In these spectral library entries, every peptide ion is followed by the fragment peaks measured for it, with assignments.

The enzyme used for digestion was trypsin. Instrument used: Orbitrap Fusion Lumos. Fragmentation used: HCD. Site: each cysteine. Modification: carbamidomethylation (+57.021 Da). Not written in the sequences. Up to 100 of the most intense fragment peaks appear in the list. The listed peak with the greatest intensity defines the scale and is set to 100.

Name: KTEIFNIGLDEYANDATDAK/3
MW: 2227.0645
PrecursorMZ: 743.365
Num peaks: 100
120.08 24 imm. F
129.10 29 y1-18
130.09 5 y1-17
136.08 88 imm. Y
143.12 16 int. IG-28
147.11 12 y1
159.09 5
171.11 12 int. IG
175.12 6
178.17 9
185.06 4
186.09 6 int. AN
197.16 4
200.14 10 y2-18
201.12 5 y2-17
203.10 3 int. TE-28
207.11 8 int. YA-28
215.14 4
217.08 13 int. TD
218.15 30 y2
228.13 9 int. NI
229.12 9 int. LD
230.08 6 int. ND
231.10 9 int. TE
235.11 6 int. YA
245.08 26 int. DE
247.11 4
260.11 3
262.12 14 int. FN
265.12 6
285.16 4 int. NIG
286.14 16 int. GLD
288.12 5 int. DAT
301.11 13 int. AND
315.17 4 y3-18
327.13 3
333.18 21 y3
341.22 4
344.18 7 int. TEI
355.12 4
358.16 4 int. LDE
359.19 5 b3
367.20 4 b6^2+
372.15 4 int. ANDA
375.20 8 int. IFN
399.22 7 int. IGLD
408.14 5 int. DEY
416.21 4 y4-18
432.22 3 int. FNIG
434.23 27 y4
444.28 8 a4
452.25 3 b8^2+
454.27 4 b4-18
464.18 4 int. YAND
472.28 20 b4
487.25 4 y5-18
505.26 33 y5
517.19 5
570.22 3
588.23 5
591.35 3 a5
601.34 4 b5-18
619.35 19 b5
620.29 30 y6
698.35 7
716.37 22 b6-17
717.30 9 y7-17
733.39 47 b6
734.33 66 y7
773.38 3
787.36 6 y8-18
788.35 9 y8-17
790.41 5
801.45 3
805.37 100 y8
818.48 6 a7
828.47 4 b7-18
829.45 6 b7-17
846.47 28 b7
858.44 5
875.50 4 a8
885.49 5 b8-18
886.47 12 b8-17
889.93 6
903.49 46 b8
951.41 5 y9-17
968.43 59 y9
988.59 4 a9
1016.58 15 b9
1079.47 8 y10-18
1097.47 20 y10
1131.61 24 b10
1147.56 4
1194.49 4 y11-18
1195.48 6 y11-17
1212.50 33 y11
1243.63 4 b11-17
1260.65 29 b11
1325.58 5 y12
1382.61 11 y13
Certainty: near certain

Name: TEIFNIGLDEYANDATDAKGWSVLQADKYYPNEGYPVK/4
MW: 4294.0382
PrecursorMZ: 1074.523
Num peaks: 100
120.08 14 imm. F
129.10 14 y1-18
130.09 5 y1-17
136.08 15 imm. Y
140.07 3
143.12 7 int. IG-28
147.11 11 y1
159.09 3 imm. W
168.07 3
169.13 9 int. PV-28
171.11 6 int. IG
178.17 4
185.09 4
197.13 8 int. PV
200.14 13 int. AK
203.10 33 a2
212.10 3 int. PN
215.14 3
217.08 3 int. TD
217.10 3
228.13 10 int. NI
229.12 4 int. LD
231.10 100 b2
233.17 9 int. IF-28
242.15 4 int. LQ
245.08 17 int. DE
246.18 4 y2
261.16 9 int. IF
262.12 25 int. FN
285.16 5 int. NIG
286.14 14 int. GLD
299.16 3
301.12 5 int. AND
326.17 5 b3-18
330.18 3
341.15 4 int. PNE
343.23 52 y3
344.18 36 b3
358.16 3
375.20 19 int. IFN
398.17 4 int. PNEG
399.22 3 int. IGLD
408.14 8 int. DEY
412.25 3
413.20 4
415.18 7 int. GLDE
446.23 5
463.26 3 a4
464.18 4 int. YAND
475.18 4
479.18 3 int. DEYA
491.25 6 b4
506.30 6 y4
533.23 6
550.25 4
560.28 5
561.23 8 int. PNEGY
563.32 13 y5
570.26 4 int. DKYY
578.25 4
587.29 6 b5-18
588.27 9 b5-17
605.29 9 b5
649.28 3
679.35 4 y11^2+
692.36 4 y6
701.36 4 b6-17
718.38 9 b6
724.29 3
903.46 52 y8
986.00 3 y17^2+
986.51 4 y17^2+ M+1
1001.15 3
1015.46 3
1066.52 22 y9
1107.55 6 y19^2+
1136.87 3
1171.60 4 y20^2+
1193.57 4
1207.12 7 y21^2+
1229.59 17 y10
1264.63 3 y22^2+
1311.65 3
1315.16 4 y23^2+
1350.68 6 y24^2+
1357.68 11 y11
1408.19 3 y25^2+
1408.69 6 y25^2+ M+1
1456.70 3 y26-17^2+
1465.21 4 y26^2+
1465.71 9 y26^2+ M+1
1472.71 8 y12
1492.72 3
1500.73 5 y27^2+
1501.23 11 y27^2+ M+1
1543.74 10 y13
1582.76 4
1654.79 4 y14-17
1671.81 5 y14
1784.89 5 y15
Certainty: near certain

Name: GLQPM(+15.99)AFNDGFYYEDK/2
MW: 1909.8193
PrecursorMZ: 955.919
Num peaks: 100
120.08 20 imm. F
129.10 27 y1-18
130.09 16 y1-17
136.08 47 imm. Y
138.06 11
143.12 100 a2
147.11 31 y1
153.10 25 b2-18
171.11 45 b2
178.17 7
181.10 35
188.14 11
191.08 10
201.12 5
204.09 7
208.11 6
209.09 6
217.10 6 int. PM(+15.99)-28
219.08 10 int. M(+15.99)A
226.12 10 int. QP
242.15 6 int. LQ
244.13 11 y2-18
245.10 85 int. PM(+15.99)
252.13 15
262.12 8
262.14 68 y2
287.10 5 int. NDG
288.14 5
292.13 7
293.11 7 int. YE
299.14 9 int. YY-28
299.17 16 b3
316.13 48 int. PM(+15.99)A
320.13 7 int. DGF
327.13 8 int. YY
330.13 9
333.16 5 int. AFN
346.18 5
354.18 5
356.13 43
368.16 9 int. GFY
371.21 7
373.17 41 y3-18
391.18 32 y3
399.20 5
408.14 10 int. YED
417.14 5
427.17 16
429.20 7
434.17 11 int. FNDG
435.21 13
456.18 6 int. YYE
463.20 15 int. PM(+15.99)AF
473.24 13
513.25 6
554.25 71 y4
571.21 9 int. YYED
574.23 5
577.25 11 int. PM(+15.99)AFN
597.23 5
598.29 16
628.27 16
668.27 6
692.27 18 int. PM(+15.99)AFND
697.36 6
699.30 5 y5-18
717.31 62 y5
732.26 6
732.43 8
769.34 5
774.84 17 y13-64^2+
798.32 6 y13-17^2+
804.37 7
806.84 15 y13^2+
815.34 9
829.86 10
832.36 8
862.36 6 y14-17^2+
864.38 16 y6
868.37 6
879.34 7
896.36 8
921.40 81 y7
978.40 7
995.43 8
1036.43 37 y8
1059.43 7
1133.45 9 y9-17
1150.47 55 y9
1280.52 5 y10-17
1297.54 40 y10
1351.55 6 y11-17
1368.58 57 y11
1402.56 6
1451.61 18 y12-64
1515.61 7 y12
1530.65 6
1531.65 9
1548.67 46 y13-64
1612.66 16 y13
Certainty: near certain